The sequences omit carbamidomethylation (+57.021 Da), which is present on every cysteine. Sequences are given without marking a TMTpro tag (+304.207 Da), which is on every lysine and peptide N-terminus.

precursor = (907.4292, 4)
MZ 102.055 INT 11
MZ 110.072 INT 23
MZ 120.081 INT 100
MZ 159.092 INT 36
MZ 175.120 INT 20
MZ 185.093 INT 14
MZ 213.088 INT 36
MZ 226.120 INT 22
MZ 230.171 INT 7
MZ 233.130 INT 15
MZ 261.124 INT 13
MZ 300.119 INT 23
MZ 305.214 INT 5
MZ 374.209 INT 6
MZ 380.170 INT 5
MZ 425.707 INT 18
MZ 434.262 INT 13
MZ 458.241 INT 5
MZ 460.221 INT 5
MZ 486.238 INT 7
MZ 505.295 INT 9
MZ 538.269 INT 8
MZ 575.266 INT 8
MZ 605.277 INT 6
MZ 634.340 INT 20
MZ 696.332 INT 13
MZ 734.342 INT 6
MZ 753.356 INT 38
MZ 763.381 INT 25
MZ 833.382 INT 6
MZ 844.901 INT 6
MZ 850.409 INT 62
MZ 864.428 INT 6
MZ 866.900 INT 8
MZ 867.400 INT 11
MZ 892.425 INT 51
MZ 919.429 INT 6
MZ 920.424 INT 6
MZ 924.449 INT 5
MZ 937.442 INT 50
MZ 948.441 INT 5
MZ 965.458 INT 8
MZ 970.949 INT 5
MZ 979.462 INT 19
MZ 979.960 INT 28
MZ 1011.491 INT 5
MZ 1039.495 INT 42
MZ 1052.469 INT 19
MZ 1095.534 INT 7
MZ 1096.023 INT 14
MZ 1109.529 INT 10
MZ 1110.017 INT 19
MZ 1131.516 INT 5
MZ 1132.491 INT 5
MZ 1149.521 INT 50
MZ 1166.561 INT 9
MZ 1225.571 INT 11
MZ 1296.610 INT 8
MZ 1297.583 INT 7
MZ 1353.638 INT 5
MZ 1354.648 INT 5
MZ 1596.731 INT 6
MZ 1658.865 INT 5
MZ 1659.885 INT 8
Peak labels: 175.120: y1, 226.120: y3 2+, 538.269: y4, 696.332: y6, 753.356: y7, 850.409: y8, 425.707: y8 2+, 937.442: y9, 1052.469: y10, 1149.521: y11, 575.266: y11 2+, 434.262: b1, 505.295: b2, 634.340: b3, 763.381: b4, 892.425: b5, 1039.495: b6, 1225.571: b7, 1353.638: b8, 866.900: b11 2+, 979.462: b13 2+, 1109.529: b15 2+, 261.124: y4-NH3 2+, 833.382: y8-NH3, 919.429: y9-H2O, 920.424: y9-NH3, 460.221: y9-H2O 2+, 1131.516: y11-H2O, 1132.491: y11-NH3, 970.949: b13-NH3 2+, 864.428: a5, 185.093: int SP, 213.088: int PD, 300.119: int PDS, 374.209: int PYI, 380.170: int NQH, 486.238: int PQPY, 102.055: immonium E, 110.072: immonium H, 120.081: immonium F, 159.092: immonium W, 305.214: cleaved tag, 867.400: b11 2+ iso1, 979.960: b13 2+ iso1, 1354.648: b8 iso1
Rank 1: EAEEEFWQNQHPQPYIFPDSPGGTSFER, very strong
Molecular formula: C158[13C]7H229N39[15N]2O52
Calculated monoisotopic mass: 3625.6711 Da
Precursor mass error: +4.6 ppm
Matched intensity: 85%
Backbone bonds with an ion: 20 of 27
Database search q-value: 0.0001
Protein: NADH dehydrogenase [ubiquinone] 1 beta subcomplex subunit 9 (Ndufb9, Q9CQJ8)
Protein's organism: Mus musculus
Precursor neutral mass: 3625.688 Da

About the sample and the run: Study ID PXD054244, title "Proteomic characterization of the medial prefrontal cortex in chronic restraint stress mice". The sample derives from Mus musculus. Conditions of this sample: material: medial prefrontal cortex. Digestion of the proteins employed trypsin. Source instrument: Orbitrap Fusion Lumos.